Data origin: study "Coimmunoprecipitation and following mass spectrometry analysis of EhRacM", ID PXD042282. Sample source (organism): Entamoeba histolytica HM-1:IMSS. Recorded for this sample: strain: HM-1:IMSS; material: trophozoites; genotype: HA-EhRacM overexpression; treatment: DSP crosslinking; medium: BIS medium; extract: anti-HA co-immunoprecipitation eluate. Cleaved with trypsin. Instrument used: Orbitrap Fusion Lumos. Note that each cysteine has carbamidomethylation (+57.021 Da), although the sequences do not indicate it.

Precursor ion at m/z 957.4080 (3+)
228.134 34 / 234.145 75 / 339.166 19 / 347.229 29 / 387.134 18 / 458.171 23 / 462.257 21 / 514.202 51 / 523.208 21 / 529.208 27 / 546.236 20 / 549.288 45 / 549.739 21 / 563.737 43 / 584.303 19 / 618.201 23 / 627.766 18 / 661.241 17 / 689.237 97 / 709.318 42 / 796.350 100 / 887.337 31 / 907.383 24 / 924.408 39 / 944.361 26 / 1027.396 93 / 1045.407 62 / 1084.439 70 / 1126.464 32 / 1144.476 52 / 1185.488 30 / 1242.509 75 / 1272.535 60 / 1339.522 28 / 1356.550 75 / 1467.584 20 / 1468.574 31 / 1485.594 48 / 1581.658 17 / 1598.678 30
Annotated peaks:
796.35 y7
689.24 b6
1027.40 b10-H2O
234.15 y2
1242.51 y11
1356.55 y12
1084.44 y9
1045.41 b10
1272.54 b12
1144.48 b11
1485.59 y13
549.29 y5
709.32 y6
924.41 y8
228.13 internal-VQ
1126.46 b11-H2O
1468.57 y13-NH3
887.34 b8
1598.68 y14
1185.49 y10
347.23 y3
1339.52 y12-NH3
529.21 b5
944.36 b9
907.38 y8-NH3
458.17 b4
618.20 internal-PECAC
462.26 y4
1467.58 y13-H2O
584.30 internal-PTGTVQ
387.13 internal-PEC
661.24 a6
1581.66 y14-NH3
Peptide: APECACPTGTVQLENGTCQSCSDLSK - 0.99
Mods: only the fixed ones
Chemical formula: C112H184N34O46S4
Matched intensity: 88%
Cleavages seen: 20 of 25
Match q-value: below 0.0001
Source protein: EGF-like domain-containing protein (EHI_006980, A0A8U0WPN4)
Taxon: Entamoeba histolytica